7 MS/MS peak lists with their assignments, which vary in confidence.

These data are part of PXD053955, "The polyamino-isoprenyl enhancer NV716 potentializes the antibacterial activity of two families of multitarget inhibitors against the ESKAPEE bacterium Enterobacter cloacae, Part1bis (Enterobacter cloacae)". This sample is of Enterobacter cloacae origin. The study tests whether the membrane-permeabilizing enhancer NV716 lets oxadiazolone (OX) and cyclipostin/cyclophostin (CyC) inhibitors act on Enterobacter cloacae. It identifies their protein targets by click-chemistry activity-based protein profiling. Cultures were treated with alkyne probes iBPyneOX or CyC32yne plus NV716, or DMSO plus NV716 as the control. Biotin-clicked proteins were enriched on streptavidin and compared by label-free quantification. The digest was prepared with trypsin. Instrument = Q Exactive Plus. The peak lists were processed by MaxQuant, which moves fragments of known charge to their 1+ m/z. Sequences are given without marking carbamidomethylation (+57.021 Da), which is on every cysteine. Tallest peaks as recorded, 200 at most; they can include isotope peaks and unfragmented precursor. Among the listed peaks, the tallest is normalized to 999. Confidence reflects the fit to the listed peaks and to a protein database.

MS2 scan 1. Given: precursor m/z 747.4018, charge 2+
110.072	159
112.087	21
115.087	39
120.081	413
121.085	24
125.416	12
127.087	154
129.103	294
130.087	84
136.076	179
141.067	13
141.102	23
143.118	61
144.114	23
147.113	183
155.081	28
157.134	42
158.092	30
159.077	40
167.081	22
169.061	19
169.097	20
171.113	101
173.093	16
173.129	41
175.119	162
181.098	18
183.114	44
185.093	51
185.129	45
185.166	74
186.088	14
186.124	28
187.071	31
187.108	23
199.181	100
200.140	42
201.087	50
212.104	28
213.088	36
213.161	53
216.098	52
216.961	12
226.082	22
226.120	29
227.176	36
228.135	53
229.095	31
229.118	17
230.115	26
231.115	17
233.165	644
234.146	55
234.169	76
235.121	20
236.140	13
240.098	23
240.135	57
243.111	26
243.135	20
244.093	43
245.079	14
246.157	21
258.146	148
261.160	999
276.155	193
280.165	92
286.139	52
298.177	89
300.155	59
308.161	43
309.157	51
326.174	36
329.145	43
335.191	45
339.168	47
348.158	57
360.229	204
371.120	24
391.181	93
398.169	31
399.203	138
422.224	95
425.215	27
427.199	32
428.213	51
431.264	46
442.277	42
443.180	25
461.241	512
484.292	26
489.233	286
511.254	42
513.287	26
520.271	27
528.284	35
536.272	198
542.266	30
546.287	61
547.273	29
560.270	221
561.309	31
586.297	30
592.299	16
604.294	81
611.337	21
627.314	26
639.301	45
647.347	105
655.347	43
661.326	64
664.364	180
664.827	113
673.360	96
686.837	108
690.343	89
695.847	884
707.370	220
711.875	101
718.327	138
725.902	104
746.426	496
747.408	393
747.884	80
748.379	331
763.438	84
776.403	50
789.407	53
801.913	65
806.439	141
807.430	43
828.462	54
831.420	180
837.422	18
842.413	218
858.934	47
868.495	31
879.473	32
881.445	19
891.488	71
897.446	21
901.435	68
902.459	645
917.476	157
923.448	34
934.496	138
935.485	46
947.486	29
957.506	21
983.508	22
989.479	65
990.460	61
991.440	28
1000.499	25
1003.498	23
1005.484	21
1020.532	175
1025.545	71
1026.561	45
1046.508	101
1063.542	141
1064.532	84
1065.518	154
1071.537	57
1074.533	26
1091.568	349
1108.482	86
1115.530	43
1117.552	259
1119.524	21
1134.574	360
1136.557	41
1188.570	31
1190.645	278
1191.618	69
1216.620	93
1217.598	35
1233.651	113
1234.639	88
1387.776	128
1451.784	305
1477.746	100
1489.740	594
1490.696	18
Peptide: FLVAEQVK(+43.01)NSTSK
Chance of being right: 0.90
Calculated monoisotopic mass: 1492.7886 Da
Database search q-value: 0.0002
Observed mass: 1492.789 Da
Order taken from the database: F1-L2
Ion assignments:
m/z 120.081: imm. F
m/z 121.085: imm. F+i
m/z 129.103: y1-H2O
m/z 130.087: y1-NH3
m/z 147.113: y1
m/z 233.165: a2
m/z 234.146: y2
m/z 234.169: a2+i
m/z 261.160: b2
m/z 300.155: internal VAE
m/z 329.145: internal AEQ
m/z 335.191: y3
m/z 360.229: b3
m/z 422.224: y4
m/z 428.213: internal VAEQ
m/z 431.264: b4
m/z 528.284: b9-NH3(2+)
m/z 536.272: y5
m/z 690.343: y6-NH3
m/z 707.370: y6
m/z 747.408: precursor(2+)
m/z 789.407: y7-NH3
m/z 806.439: y7
m/z 917.476: y8-NH3
m/z 934.496: y8
m/z 1046.508: y9-NH3
m/z 1063.542: y9
m/z 1117.552: y10-NH3
m/z 1134.574: y10
m/z 1216.620: y11-NH3
m/z 1233.651: y11

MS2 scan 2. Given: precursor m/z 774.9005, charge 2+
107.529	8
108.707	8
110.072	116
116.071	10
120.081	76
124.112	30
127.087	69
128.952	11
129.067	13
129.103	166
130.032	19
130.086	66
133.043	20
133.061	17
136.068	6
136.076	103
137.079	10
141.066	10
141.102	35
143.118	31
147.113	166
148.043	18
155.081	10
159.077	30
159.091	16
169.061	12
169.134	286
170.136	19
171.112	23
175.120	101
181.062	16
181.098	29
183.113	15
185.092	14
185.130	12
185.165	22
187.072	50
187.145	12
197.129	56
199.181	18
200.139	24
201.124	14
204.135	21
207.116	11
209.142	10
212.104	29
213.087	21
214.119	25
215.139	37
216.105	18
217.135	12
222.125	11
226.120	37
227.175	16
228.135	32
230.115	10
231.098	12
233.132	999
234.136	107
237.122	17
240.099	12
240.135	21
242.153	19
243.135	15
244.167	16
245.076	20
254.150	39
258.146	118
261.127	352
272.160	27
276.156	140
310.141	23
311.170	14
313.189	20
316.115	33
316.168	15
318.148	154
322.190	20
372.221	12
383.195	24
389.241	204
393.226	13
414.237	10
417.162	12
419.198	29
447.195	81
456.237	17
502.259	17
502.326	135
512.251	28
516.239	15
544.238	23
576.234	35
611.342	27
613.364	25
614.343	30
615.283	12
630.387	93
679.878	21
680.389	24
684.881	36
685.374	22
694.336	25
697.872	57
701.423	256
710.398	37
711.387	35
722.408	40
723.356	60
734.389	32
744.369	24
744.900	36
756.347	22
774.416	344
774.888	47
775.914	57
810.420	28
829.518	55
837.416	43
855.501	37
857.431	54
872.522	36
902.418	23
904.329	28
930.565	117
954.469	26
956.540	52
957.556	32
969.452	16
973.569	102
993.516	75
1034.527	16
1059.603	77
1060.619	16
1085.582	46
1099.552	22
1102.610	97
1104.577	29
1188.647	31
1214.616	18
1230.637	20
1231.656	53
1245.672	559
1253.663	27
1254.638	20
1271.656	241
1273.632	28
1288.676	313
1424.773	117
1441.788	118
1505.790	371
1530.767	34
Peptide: M(+15.99)IGEETK(+43.01)AQILEK
Chance of being right: 0.90
Calculated monoisotopic mass: 1547.7865 Da
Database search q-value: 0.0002
Observed mass: 1547.786 Da
Order taken from the database: M1-I2
Ion assignments:
m/z 129.103: y1-H2O
m/z 130.086: y1-NH3
m/z 143.118: internal IG-CO
m/z 147.113: y1
m/z 159.077: internal GE-CO
m/z 169.061: internal GE-H2O
m/z 171.112: internal IG
m/z 187.072: internal GE
m/z 197.129: b2-CH4SO
m/z 199.181: internal IL-CO
m/z 213.087: internal ET-H2O
m/z 215.139: internal LE-CO
m/z 227.175: internal IL
m/z 231.098: internal ET
m/z 233.132: a2
m/z 234.136: a2+i
m/z 242.153: internal QI
m/z 243.135: internal LE
m/z 254.150: b3-CH4SO
m/z 258.146: y2-H2O
m/z 261.127: b2
m/z 276.156: y2
m/z 313.189: internal AQI
m/z 316.115: internal GEE
m/z 318.148: b3
m/z 383.195: b4-CH4SO
m/z 389.241: y3
m/z 417.162: internal GEET
m/z 419.198: a4
m/z 447.195: b4
m/z 502.326: y4
m/z 576.234: b5
m/z 630.387: y5
m/z 701.423: y6
m/z 855.501: y7-NH3
m/z 872.522: y7
m/z 956.540: y8-NH3
m/z 973.569: y8
m/z 1085.582: y9-NH3
m/z 1102.610: y9
m/z 1231.656: y10
m/z 1271.656: y11-NH3
m/z 1288.676: y11

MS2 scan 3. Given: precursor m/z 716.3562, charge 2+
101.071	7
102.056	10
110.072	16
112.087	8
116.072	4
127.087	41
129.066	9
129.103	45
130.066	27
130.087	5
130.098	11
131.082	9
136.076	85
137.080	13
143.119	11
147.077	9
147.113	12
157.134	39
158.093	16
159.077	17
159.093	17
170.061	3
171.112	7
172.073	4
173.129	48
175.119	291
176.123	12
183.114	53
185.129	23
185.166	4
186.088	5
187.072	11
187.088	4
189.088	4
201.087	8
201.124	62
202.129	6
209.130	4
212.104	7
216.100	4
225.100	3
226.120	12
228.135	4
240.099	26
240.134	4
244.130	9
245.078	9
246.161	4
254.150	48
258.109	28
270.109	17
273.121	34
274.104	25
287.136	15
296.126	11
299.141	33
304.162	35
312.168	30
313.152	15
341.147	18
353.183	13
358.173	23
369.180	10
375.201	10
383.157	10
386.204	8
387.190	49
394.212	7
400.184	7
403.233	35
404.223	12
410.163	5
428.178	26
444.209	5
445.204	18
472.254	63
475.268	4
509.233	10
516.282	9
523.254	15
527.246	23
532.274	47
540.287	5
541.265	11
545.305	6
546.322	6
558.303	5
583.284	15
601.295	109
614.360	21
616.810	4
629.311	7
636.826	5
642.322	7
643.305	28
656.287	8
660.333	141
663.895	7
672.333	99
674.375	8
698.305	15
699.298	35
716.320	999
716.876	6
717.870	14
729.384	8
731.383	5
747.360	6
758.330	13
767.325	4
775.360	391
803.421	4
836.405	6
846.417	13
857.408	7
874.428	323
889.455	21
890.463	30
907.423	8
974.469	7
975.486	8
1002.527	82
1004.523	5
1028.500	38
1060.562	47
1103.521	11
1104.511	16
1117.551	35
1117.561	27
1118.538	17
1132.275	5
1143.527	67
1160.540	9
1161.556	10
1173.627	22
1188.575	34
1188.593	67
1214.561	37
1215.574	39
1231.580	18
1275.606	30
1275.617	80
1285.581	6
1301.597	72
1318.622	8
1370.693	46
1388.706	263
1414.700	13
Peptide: no reliable match
Observed mass: 1430.698 Da

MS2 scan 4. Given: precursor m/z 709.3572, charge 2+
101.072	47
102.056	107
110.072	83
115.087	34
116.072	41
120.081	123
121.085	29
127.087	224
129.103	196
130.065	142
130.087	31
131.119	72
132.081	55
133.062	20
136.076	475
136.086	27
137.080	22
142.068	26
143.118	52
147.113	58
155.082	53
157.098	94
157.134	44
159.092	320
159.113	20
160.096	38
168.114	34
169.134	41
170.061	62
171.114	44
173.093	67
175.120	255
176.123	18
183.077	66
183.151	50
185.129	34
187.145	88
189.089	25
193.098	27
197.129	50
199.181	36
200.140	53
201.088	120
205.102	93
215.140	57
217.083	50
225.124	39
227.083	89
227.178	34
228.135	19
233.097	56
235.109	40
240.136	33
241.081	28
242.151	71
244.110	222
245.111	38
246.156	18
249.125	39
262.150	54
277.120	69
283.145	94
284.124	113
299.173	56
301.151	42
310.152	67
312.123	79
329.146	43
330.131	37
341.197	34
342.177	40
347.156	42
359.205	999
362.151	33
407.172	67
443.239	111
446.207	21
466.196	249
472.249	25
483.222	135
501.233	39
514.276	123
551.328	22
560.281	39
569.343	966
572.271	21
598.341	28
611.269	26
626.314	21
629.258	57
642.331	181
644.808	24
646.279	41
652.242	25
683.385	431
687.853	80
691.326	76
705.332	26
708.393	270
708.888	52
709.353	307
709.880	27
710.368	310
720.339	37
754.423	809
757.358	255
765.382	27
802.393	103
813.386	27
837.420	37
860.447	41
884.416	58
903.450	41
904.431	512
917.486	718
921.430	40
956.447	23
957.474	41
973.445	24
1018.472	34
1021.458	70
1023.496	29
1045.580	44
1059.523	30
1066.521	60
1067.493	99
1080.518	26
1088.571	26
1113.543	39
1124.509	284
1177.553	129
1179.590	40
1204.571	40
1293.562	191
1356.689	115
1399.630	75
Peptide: EAEK(+43.01)YANPIPSR
Chance of being right: 0.90
Calculated monoisotopic mass: 1416.6997 Da
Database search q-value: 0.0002
Observed mass: 1416.700 Da
Order taken from the database: E1-A2, P8-I9
Ion assignments:
m/z 102.056: a1
m/z 136.076: imm. Y
m/z 137.080: imm. Y+i
m/z 173.093: a2
m/z 175.120: y1
m/z 176.123: y1+i
m/z 183.077: b2-H2O
m/z 201.088: b2
m/z 235.109: internal YA
m/z 262.150: y2
m/z 301.151: internal EK(+43.01)
m/z 312.123: b3-H2O
m/z 330.131: b3
m/z 341.197: y3-H2O
m/z 342.177: y3-NH3
m/z 359.205: y3
m/z 446.207: internal YANP
m/z 483.222: b4-H2O
m/z 501.233: b4
m/z 551.328: y5-H2O
m/z 569.343: y5
m/z 646.279: b5-H2O
m/z 683.385: y6
m/z 754.423: y7
m/z 917.486: y8
m/z 1059.523: b9

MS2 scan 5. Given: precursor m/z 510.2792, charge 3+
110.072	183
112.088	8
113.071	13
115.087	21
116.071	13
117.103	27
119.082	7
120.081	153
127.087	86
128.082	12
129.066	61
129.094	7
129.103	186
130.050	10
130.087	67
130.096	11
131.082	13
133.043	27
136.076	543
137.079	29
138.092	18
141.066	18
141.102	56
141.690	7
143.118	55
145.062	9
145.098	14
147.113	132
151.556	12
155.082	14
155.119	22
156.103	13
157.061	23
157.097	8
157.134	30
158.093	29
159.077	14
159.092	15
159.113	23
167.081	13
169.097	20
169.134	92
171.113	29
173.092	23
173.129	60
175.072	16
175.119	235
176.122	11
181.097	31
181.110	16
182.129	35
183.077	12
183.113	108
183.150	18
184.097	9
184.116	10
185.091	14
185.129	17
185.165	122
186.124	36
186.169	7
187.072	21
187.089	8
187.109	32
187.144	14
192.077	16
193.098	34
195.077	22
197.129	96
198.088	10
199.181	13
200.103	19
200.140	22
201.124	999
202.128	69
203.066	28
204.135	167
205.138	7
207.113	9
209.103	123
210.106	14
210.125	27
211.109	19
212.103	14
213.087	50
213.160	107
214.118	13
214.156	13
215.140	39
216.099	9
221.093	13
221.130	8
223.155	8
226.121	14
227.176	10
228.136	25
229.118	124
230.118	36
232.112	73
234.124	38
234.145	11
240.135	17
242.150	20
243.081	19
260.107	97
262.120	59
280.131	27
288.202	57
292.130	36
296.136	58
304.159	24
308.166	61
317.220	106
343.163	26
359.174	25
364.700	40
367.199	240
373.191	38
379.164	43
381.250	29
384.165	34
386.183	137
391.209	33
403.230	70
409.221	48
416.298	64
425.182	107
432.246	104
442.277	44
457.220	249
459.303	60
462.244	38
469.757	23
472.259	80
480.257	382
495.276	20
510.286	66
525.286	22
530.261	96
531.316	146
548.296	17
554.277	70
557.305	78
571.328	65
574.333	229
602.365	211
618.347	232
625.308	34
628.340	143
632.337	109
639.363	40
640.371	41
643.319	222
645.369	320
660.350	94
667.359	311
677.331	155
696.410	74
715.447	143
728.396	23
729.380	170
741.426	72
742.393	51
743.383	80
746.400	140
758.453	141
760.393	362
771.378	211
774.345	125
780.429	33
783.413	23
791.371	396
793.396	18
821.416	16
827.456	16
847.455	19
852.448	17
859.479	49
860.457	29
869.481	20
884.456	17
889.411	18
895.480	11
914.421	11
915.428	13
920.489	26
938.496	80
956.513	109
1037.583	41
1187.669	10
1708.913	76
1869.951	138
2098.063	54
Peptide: AHSLAYQLADK(+43.01)LR
Chance of being right: 0.90
Calculated monoisotopic mass: 1527.8158 Da
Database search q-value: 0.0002
Observed mass: 1527.816 Da
Order taken from the database: A1-H2
Ion assignments:
m/z 110.072: imm. H
m/z 112.088: imm. R-NH3
m/z 136.076: imm. Y
m/z 137.079: imm. Y+i
m/z 158.093: y1-NH3
m/z 175.119: y1
m/z 176.122: y1+i
m/z 181.110: a2
m/z 209.103: b2
m/z 210.106: b2+i
m/z 288.202: y2
m/z 296.136: b3
m/z 391.209: b4-H2O
m/z 409.221: b4
m/z 442.277: y3-NH3
m/z 459.303: y3
m/z 462.244: b5-H2O
m/z 480.257: b5
m/z 525.286: y8(2+)
m/z 557.305: y4-NH3
m/z 574.333: y4
m/z 625.308: b6-H2O
m/z 628.340: y5-NH3
m/z 643.319: b6
m/z 645.369: y5
m/z 741.426: y6-NH3
m/z 743.383: a7
m/z 758.453: y6
m/z 771.378: b7
m/z 869.481: y7-NH3
m/z 884.456: b8

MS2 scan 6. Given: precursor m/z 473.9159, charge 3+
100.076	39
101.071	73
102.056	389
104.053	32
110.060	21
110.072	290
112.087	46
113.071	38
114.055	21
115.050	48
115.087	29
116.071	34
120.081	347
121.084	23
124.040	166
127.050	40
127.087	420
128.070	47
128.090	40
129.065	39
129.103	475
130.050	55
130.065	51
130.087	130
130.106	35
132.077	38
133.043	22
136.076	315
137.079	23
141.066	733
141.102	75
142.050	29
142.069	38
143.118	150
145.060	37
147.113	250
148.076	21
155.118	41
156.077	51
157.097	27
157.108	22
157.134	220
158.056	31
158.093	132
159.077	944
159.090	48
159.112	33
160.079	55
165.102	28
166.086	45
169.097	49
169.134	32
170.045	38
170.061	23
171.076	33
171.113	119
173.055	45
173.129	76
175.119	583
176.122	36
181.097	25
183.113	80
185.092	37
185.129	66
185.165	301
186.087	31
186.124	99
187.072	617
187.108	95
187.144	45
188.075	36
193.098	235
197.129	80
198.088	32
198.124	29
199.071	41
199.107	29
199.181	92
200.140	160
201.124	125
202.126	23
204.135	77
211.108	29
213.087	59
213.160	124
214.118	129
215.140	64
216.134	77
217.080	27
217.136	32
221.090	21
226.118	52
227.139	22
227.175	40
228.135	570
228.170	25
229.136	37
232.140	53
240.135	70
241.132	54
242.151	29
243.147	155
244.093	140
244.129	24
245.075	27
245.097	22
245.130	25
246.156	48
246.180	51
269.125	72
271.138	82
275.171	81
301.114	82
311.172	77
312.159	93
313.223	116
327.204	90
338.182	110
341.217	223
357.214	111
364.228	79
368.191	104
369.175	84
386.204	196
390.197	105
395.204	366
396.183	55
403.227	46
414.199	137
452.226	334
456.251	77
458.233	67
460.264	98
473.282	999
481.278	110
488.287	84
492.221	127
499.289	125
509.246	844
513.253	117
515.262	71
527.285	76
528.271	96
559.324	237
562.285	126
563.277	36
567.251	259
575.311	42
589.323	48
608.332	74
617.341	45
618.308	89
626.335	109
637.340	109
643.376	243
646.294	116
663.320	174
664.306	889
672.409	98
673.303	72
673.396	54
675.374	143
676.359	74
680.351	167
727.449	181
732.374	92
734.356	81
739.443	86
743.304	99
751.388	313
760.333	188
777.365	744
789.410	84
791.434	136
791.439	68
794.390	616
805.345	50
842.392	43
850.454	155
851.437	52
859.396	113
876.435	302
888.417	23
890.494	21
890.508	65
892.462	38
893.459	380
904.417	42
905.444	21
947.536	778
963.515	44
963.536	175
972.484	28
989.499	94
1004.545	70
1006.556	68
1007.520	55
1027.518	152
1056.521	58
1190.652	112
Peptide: GEGGILVNK(+43.01)NGYR
Chance of being right: 0.90
Calculated monoisotopic mass: 1418.7266 Da
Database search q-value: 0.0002
Observed mass: 1418.726 Da
Order taken from the database: G1-E2
Ion assignments:
m/z 102.056: imm. E
m/z 112.087: imm. R-NH3
m/z 136.076: imm. Y
m/z 137.079: imm. Y+i
m/z 157.108: y1-H2O
m/z 158.093: y1-NH3
m/z 159.077: a2
m/z 160.079: a2+i
m/z 175.119: y1
m/z 176.122: y1+i
m/z 187.072: b2
m/z 188.075: b2+i
m/z 228.135: internal GGI
m/z 229.136: internal GGI+i
m/z 244.093: b3
m/z 245.097: b3+i
m/z 301.114: b4
m/z 327.204: internal LVN
m/z 338.182: y2
m/z 341.217: internal GGIL
m/z 386.204: a5
m/z 395.204: y3
m/z 414.199: b5
m/z 456.251: b9(2+)
m/z 492.221: y4-NH3
m/z 499.289: a6
m/z 509.246: y4
m/z 527.285: b6
m/z 617.341: y11(2+)
m/z 663.320: y5-NH3
m/z 680.351: y5
m/z 777.365: y6-NH3
m/z 794.390: y6
m/z 876.435: y7-NH3
m/z 893.459: y7
m/z 1007.520: b10-H2O

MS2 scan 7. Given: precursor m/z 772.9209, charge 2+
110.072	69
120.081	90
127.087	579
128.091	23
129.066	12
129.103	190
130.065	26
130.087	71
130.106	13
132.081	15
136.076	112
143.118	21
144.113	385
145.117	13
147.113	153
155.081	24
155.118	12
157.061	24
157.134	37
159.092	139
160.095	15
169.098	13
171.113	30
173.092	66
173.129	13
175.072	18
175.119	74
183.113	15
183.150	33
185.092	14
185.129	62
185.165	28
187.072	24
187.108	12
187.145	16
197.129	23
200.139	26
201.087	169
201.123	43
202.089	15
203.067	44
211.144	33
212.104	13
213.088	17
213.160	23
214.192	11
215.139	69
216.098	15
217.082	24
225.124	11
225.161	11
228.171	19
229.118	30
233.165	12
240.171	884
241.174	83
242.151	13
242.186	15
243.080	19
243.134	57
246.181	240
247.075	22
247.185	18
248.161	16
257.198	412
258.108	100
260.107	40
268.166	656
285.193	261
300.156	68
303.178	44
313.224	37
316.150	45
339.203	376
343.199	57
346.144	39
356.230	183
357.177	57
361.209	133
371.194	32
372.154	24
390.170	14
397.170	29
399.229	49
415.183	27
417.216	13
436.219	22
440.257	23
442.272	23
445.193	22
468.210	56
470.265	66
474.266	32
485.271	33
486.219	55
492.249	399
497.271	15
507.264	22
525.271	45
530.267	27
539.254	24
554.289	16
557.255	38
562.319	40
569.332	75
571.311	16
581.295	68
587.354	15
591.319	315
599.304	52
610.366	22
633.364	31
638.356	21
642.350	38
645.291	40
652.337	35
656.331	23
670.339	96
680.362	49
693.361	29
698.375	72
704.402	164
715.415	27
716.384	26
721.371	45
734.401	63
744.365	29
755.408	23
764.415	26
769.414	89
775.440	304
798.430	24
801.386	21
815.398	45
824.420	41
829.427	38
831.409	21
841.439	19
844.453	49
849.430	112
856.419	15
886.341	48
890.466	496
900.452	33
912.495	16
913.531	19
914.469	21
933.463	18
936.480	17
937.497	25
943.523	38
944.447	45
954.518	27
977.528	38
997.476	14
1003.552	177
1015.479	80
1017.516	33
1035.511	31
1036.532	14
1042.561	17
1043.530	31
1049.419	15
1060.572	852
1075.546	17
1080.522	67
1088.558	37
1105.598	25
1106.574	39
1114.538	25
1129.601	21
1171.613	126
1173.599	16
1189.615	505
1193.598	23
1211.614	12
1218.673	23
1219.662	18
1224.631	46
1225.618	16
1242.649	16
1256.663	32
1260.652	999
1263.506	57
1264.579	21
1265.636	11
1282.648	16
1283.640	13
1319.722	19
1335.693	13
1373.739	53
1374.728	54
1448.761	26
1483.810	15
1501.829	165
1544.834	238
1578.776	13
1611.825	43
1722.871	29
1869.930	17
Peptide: K(+43.01)LAEGLDALVMDVK
Chance of being right: 0.90
Calculated monoisotopic mass: 1543.8280 Da
Observed mass: 1543.827 Da
Order taken from the database: none
Ion assignments:
m/z 129.103: y1-H2O
m/z 130.087: y1-NH3
m/z 130.106: y1-H2O+i
m/z 143.118: internal GL-CO
m/z 144.113: a1
m/z 145.117: a1+i
m/z 147.113: y1
m/z 157.134: internal LA-CO
m/z 171.113: internal GL
m/z 173.092: internal AE-CO
m/z 185.129: internal LA
m/z 185.165: internal LV-CO
m/z 187.072: internal EG
m/z 201.087: internal AE
m/z 201.123: internal LD-CO
m/z 202.089: internal AE+i
m/z 213.160: internal LV
m/z 228.171: y2-H2O
m/z 229.118: internal LD
m/z 246.181: y2
m/z 247.075: internal MD
m/z 247.185: y2+i
m/z 257.198: a2
m/z 258.108: internal AEG
m/z 268.166: b2-NH3
m/z 285.193: b2
m/z 300.156: internal EGL
m/z 339.203: b3-NH3
m/z 343.199: y3-H2O
m/z 346.144: internal VMD
m/z 356.230: b3
m/z 357.177: internal GLDA
m/z 361.209: y3
m/z 371.194: internal LAEG
m/z 415.183: internal EGLD
m/z 485.271: b4
m/z 492.249: y4
m/z 525.271: b5-NH3
m/z 591.319: y5
m/z 638.356: b6-NH3
m/z 704.402: y6
m/z 764.415: precursor-NH3(2+)
m/z 775.440: y7
m/z 824.420: b8-NH3
m/z 841.439: b8
m/z 890.466: y8
m/z 937.497: b9-NH3
m/z 954.518: b9
m/z 1003.552: y9
m/z 1042.561: y10-H2O
m/z 1060.572: y10
m/z 1171.613: y11-H2O
m/z 1189.615: y11
m/z 1242.649: y12-H2O
m/z 1260.652: y12
m/z 1282.648: b12-NH3
m/z 1373.739: y13
m/z 1544.834: precursor